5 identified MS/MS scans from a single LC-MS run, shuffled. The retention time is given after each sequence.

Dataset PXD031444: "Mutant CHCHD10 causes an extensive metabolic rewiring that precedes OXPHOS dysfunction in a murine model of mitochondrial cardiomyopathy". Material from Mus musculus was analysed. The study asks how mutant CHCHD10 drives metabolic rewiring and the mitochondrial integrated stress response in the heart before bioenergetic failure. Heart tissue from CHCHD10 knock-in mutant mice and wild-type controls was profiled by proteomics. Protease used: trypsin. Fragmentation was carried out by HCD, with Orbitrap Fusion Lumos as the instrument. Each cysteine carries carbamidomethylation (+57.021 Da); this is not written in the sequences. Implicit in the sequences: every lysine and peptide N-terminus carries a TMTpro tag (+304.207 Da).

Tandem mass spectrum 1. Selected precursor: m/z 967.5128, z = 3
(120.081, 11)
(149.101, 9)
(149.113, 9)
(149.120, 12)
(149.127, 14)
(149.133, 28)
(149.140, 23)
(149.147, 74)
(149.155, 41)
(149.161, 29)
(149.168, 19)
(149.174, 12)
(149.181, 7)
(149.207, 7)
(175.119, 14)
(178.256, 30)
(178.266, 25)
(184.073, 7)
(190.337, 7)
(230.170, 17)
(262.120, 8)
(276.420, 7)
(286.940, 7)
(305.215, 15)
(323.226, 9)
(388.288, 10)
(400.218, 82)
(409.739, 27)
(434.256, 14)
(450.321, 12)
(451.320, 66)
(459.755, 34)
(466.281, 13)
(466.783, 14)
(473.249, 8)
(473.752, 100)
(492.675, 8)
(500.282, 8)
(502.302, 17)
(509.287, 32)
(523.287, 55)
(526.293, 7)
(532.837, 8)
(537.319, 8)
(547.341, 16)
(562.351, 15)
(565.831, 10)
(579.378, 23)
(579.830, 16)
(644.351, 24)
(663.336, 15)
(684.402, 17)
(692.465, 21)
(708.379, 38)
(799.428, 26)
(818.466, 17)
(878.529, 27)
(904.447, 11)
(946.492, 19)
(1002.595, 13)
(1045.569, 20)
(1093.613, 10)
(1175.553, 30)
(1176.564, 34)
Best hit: EIHDFVLEQFNMSQGELQK
Match confidence: 0.99
Peak identities:
(120.081, 11) <imm. F>
(149.101, 9) <n/a>
(149.113, 9) <n/a>
(149.120, 12) <n/a>
(149.127, 14) <n/a>
(149.133, 28) <n/a>
(149.140, 23) <n/a>
(149.147, 74) <n/a>
(149.155, 41) <n/a>
(149.161, 29) <n/a>
(149.168, 19) <n/a>
(149.174, 12) <n/a>
(149.181, 7) <n/a>
(149.207, 7) <n/a>
(175.119, 14) <n/a>
(178.256, 30) <n/a>
(178.266, 25) <n/a>
(184.073, 7) <n/a>
(190.337, 7) <n/a>
(230.170, 17) <n/a>
(262.120, 8) <int. FN>
(276.420, 7) <n/a>
(286.940, 7) <n/a>
(305.215, 15) <whole tag>
(323.226, 9) <n/a>
(388.288, 10) <n/a>
(400.218, 82) <b4²⁺>
(409.739, 27) <n/a>
(434.256, 14) <b1>
(450.321, 12) <n/a>
(451.320, 66) <y1>
(459.755, 34) <n/a>
(466.281, 13) <n/a>
(466.783, 14) <n/a>
(473.249, 8) <n/a>
(473.752, 100) <b5²⁺>
(492.675, 8) <n/a>
(500.282, 8) <n/a>
(502.302, 17) <n/a>
(509.287, 32) <n/a>
(523.287, 55) <b6²⁺>
(526.293, 7) <n/a>
(532.837, 8) <n/a>
(537.319, 8) <n/a>
(547.341, 16) <b2>
(562.351, 15) <y2-NH3>
(565.831, 10) <n/a>
(579.378, 23) <y2>
(579.830, 16) <b7²⁺>
(644.351, 24) <b8²⁺>
(663.336, 15) <n/a>
(684.402, 17) <b3>
(692.465, 21) <y3>
(708.379, 38) <b9²⁺>
(799.428, 26) <b4>
(818.466, 17) <n/a>
(878.529, 27) <y5>
(904.447, 11) <b12²⁺>
(946.492, 19) <b5>
(1002.595, 13) <n/a>
(1045.569, 20) <b6>
(1093.613, 10) <y7>
(1175.553, 30) <n/a>
(1176.564, 34) <n/a>
RT: 85.1 min

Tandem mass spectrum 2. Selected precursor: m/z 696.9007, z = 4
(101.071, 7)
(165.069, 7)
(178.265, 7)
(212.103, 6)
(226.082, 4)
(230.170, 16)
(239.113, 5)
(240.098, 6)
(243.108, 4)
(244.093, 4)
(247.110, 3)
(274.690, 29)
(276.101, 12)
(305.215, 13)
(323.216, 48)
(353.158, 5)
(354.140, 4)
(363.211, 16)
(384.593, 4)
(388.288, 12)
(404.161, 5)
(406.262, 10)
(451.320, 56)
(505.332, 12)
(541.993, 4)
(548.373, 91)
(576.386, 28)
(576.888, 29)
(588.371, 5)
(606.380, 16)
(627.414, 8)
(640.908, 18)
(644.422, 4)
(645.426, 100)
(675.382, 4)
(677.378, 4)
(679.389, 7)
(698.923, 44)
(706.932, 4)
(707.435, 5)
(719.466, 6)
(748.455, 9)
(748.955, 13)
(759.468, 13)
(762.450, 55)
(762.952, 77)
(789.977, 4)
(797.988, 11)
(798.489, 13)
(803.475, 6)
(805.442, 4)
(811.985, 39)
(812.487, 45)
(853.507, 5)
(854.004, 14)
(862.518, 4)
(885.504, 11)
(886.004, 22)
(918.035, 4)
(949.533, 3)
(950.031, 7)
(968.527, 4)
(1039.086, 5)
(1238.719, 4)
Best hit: TVTIKEDQVM(+15.99)QQNPPK
Match confidence: 0.99
Peak identities:
(101.071, 7) <imm. Q>
(165.069, 7) <n/a>
(178.265, 7) <n/a>
(212.103, 6) <int. NP>
(226.082, 4) <n/a>
(230.170, 16) <n/a>
(239.113, 5) <n/a>
(240.098, 6) <n/a>
(243.108, 4) <int. QN>
(244.093, 4) <int. DQ>
(247.110, 3) <int. VM(+15.99)>
(274.690, 29) <y2²⁺>
(276.101, 12) <int. M(+15.99)Q>
(305.215, 13) <whole tag>
(323.216, 48) <y3²⁺>
(353.158, 5) <n/a>
(354.140, 4) <n/a>
(363.211, 16) <n/a>
(384.593, 4) <n/a>
(388.288, 12) <n/a>
(404.161, 5) <int. M(+15.99)QQ>
(406.262, 10) <b1>
(451.320, 56) <y1>
(505.332, 12) <b2>
(541.993, 4) <n/a>
(548.373, 91) <y2>
(576.386, 28) <b5²⁺>
(576.888, 29) <b5²⁺ M+1>
(588.371, 5) <b3-H2O>
(606.380, 16) <b3>
(627.414, 8) <y3-H2O>
(640.908, 18) <b6²⁺>
(644.422, 4) <n/a>
(645.426, 100) <y3>
(675.382, 4) <n/a>
(677.378, 4) <int. KED>
(679.389, 7) <n/a>
(698.923, 44) <n/a>
(706.932, 4) <n/a>
(707.435, 5) <n/a>
(719.466, 6) <b4>
(748.455, 9) <n/a>
(748.955, 13) <n/a>
(759.468, 13) <y4>
(762.450, 55) <b8²⁺>
(762.952, 77) <b8²⁺ M+1>
(789.977, 4) <n/a>
(797.988, 11) <n/a>
(798.489, 13) <n/a>
(803.475, 6) <b9-NH3²⁺>
(805.442, 4) <int. KEDQ>
(811.985, 39) <b9²⁺>
(812.487, 45) <b9²⁺ M+1>
(853.507, 5) <n/a>
(854.004, 14) <n/a>
(862.518, 4) <n/a>
(885.504, 11) <b10²⁺>
(886.004, 22) <b10²⁺ M+1>
(918.035, 4) <n/a>
(949.533, 3) <b11²⁺>
(950.031, 7) <b11²⁺ M+1>
(968.527, 4) <n/a>
(1039.086, 5) <n/a>
(1238.719, 4) <n/a>
RT: 42.0 min

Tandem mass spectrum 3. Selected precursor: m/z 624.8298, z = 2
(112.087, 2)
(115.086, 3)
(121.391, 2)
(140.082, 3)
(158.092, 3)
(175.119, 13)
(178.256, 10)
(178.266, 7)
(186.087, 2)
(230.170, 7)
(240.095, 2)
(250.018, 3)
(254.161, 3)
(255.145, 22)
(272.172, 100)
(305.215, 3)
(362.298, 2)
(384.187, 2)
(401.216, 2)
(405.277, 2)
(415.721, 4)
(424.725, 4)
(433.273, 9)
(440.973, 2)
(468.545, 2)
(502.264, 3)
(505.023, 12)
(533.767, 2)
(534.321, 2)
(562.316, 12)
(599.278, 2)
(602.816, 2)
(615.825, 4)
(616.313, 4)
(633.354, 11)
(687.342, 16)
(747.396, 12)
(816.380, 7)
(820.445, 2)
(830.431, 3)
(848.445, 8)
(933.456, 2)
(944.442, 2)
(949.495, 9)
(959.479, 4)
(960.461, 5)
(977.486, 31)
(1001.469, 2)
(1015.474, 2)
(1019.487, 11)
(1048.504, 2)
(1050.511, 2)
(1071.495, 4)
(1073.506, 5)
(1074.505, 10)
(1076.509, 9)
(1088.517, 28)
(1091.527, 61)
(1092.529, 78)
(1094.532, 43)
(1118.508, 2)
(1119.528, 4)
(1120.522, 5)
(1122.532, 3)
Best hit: QEANTEPR
Match confidence: 0.99
Peak identities:
(112.087, 2) <imm. R-NH3>
(115.086, 3) <n/a>
(121.391, 2) <n/a>
(140.082, 3) <n/a>
(158.092, 3) <y1-NH3>
(175.119, 13) <y1>
(178.256, 10) <n/a>
(178.266, 7) <n/a>
(186.087, 2) <int. AN>
(230.170, 7) <n/a>
(240.095, 2) <n/a>
(250.018, 3) <n/a>
(254.161, 3) <y2-H2O>
(255.145, 22) <y2-NH3>
(272.172, 100) <y2>
(305.215, 3) <whole tag>
(362.298, 2) <n/a>
(384.187, 2) <y3-NH3>
(401.216, 2) <y3>
(405.277, 2) <a1>
(415.721, 4) <n/a>
(424.725, 4) <n/a>
(433.273, 9) <b1>
(440.973, 2) <n/a>
(468.545, 2) <n/a>
(502.264, 3) <y4>
(505.023, 12) <n/a>
(533.767, 2) <n/a>
(534.321, 2) <a2>
(562.316, 12) <b2>
(599.278, 2) <y5-NH3>
(602.816, 2) <n/a>
(615.825, 4) <prec-H2O²⁺>
(616.313, 4) <n/a>
(633.354, 11) <b3>
(687.342, 16) <y6>
(747.396, 12) <b4>
(816.380, 7) <y7>
(820.445, 2) <a5>
(830.431, 3) <b5-H2O>
(848.445, 8) <b5>
(933.456, 2) <n/a>
(944.442, 2) <n/a>
(949.495, 9) <a6>
(959.479, 4) <b6-H2O>
(960.461, 5) <b6-NH3>
(977.486, 31) <b6>
(1001.469, 2) <n/a>
(1015.474, 2) <n/a>
(1019.487, 11) <n/a>
(1048.504, 2) <n/a>
(1050.511, 2) <n/a>
(1071.495, 4) <n/a>
(1073.506, 5) <n/a>
(1074.505, 10) <n/a>
(1076.509, 9) <n/a>
(1088.517, 28) <n/a>
(1091.527, 61) <n/a>
(1092.529, 78) <n/a>
(1094.532, 43) <n/a>
(1118.508, 2) <n/a>
(1119.528, 4) <n/a>
(1120.522, 5) <n/a>
(1122.532, 3) <n/a>
RT: 10.0 min

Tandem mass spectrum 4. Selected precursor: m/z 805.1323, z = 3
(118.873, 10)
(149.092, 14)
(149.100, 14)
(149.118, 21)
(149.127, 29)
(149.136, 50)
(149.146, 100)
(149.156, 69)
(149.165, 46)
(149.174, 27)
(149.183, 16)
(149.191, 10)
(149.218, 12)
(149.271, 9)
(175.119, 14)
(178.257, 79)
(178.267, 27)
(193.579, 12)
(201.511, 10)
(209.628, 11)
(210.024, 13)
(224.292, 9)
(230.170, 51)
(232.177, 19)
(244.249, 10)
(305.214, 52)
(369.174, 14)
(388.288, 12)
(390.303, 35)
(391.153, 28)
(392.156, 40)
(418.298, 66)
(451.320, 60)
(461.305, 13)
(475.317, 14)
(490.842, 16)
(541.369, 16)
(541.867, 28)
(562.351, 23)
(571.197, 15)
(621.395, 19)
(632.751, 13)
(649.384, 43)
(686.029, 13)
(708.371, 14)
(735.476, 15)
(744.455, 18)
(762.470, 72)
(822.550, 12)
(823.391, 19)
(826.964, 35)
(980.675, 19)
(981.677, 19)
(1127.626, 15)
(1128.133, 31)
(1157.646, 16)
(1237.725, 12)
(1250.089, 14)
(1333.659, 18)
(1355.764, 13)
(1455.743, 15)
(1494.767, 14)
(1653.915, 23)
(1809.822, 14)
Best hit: LGSSLPQDDDTPKK
Match confidence: 0.99
Peak identities:
(118.873, 10) <n/a>
(149.092, 14) <n/a>
(149.100, 14) <n/a>
(149.118, 21) <n/a>
(149.127, 29) <n/a>
(149.136, 50) <n/a>
(149.146, 100) <n/a>
(149.156, 69) <n/a>
(149.165, 46) <n/a>
(149.174, 27) <n/a>
(149.183, 16) <n/a>
(149.191, 10) <n/a>
(149.218, 12) <n/a>
(149.271, 9) <n/a>
(175.119, 14) <n/a>
(178.257, 79) <n/a>
(178.267, 27) <n/a>
(193.579, 12) <n/a>
(201.511, 10) <n/a>
(209.628, 11) <n/a>
(210.024, 13) <n/a>
(224.292, 9) <n/a>
(230.170, 51) <n/a>
(232.177, 19) <n/a>
(244.249, 10) <n/a>
(305.214, 52) <whole tag>
(369.174, 14) <n/a>
(388.288, 12) <n/a>
(390.303, 35) <a1>
(391.153, 28) <n/a>
(392.156, 40) <n/a>
(418.298, 66) <b1>
(451.320, 60) <y1>
(461.305, 13) <n/a>
(475.317, 14) <b2>
(490.842, 16) <y3²⁺>
(541.369, 16) <y4²⁺>
(541.867, 28) <n/a>
(562.351, 23) <b3>
(571.197, 15) <int. PQDDD>
(621.395, 19) <n/a>
(632.751, 13) <n/a>
(649.384, 43) <b4>
(686.029, 13) <n/a>
(708.371, 14) <n/a>
(735.476, 15) <n/a>
(744.455, 18) <b5-H2O>
(762.470, 72) <b5>
(822.550, 12) <n/a>
(823.391, 19) <n/a>
(826.964, 35) <n/a>
(980.675, 19) <y3>
(981.677, 19) <y3 M+1>
(1127.626, 15) <n/a>
(1128.133, 31) <n/a>
(1157.646, 16) <n/a>
(1237.725, 12) <n/a>
(1250.089, 14) <n/a>
(1333.659, 18) <n/a>
(1355.764, 13) <n/a>
(1455.743, 15) <n/a>
(1494.767, 14) <n/a>
(1653.915, 23) <n/a>
(1809.822, 14) <n/a>
RT: 46.3 min

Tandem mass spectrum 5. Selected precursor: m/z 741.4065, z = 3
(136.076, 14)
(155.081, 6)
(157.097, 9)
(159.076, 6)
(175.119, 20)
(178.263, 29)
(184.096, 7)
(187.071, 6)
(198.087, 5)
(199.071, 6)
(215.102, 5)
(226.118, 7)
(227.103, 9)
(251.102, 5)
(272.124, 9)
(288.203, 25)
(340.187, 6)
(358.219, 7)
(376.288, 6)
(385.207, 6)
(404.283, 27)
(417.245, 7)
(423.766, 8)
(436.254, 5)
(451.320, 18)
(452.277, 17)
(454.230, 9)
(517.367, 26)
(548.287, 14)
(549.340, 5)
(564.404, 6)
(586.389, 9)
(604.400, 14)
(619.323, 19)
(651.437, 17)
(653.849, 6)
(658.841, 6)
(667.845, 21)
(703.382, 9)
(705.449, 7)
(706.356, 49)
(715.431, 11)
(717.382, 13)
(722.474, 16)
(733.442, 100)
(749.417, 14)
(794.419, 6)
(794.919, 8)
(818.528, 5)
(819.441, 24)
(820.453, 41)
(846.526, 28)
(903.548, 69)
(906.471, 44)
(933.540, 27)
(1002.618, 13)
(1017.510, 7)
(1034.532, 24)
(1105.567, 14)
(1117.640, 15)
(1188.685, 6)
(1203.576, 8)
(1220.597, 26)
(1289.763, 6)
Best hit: VLSELGVDAQSLSAMEIR
Match confidence: 0.99
Peak identities:
(136.076, 14) <n/a>
(155.081, 6) <n/a>
(157.097, 9) <int. GV>
(159.076, 6) <int. SA>
(175.119, 20) <y1>
(178.263, 29) <n/a>
(184.096, 7) <n/a>
(187.071, 6) <int. DA>
(198.087, 5) <n/a>
(199.071, 6) <n/a>
(215.102, 5) <int. VD>
(226.118, 7) <n/a>
(227.103, 9) <n/a>
(251.102, 5) <n/a>
(272.124, 9) <int. GVD>
(288.203, 25) <y2>
(340.187, 6) <n/a>
(358.219, 7) <n/a>
(376.288, 6) <a1>
(385.207, 6) <int. LGVD>
(404.283, 27) <b1>
(417.245, 7) <y3>
(423.766, 8) <n/a>
(436.254, 5) <n/a>
(451.320, 18) <n/a>
(452.277, 17) <n/a>
(454.230, 9) <n/a>
(517.367, 26) <b2>
(548.287, 14) <y4>
(549.340, 5) <n/a>
(564.404, 6) <n/a>
(586.389, 9) <b3-H2O>
(604.400, 14) <b3>
(619.323, 19) <y5>
(651.437, 17) <n/a>
(653.849, 6) <n/a>
(658.841, 6) <n/a>
(667.845, 21) <n/a>
(703.382, 9) <n/a>
(705.449, 7) <a4>
(706.356, 49) <y6>
(715.431, 11) <b4-H2O>
(717.382, 13) <n/a>
(722.474, 16) <n/a>
(733.442, 100) <b4>
(749.417, 14) <n/a>
(794.419, 6) <n/a>
(794.919, 8) <n/a>
(818.528, 5) <a5>
(819.441, 24) <y7>
(820.453, 41) <n/a>
(846.526, 28) <b5>
(903.548, 69) <b6>
(906.471, 44) <y8>
(933.540, 27) <n/a>
(1002.618, 13) <b7>
(1017.510, 7) <y9-NH3>
(1034.532, 24) <y9>
(1105.567, 14) <y10>
(1117.640, 15) <b8>
(1188.685, 6) <b9>
(1203.576, 8) <y11-NH3>
(1220.597, 26) <y11>
(1289.763, 6) <n/a>
RT: 103.5 min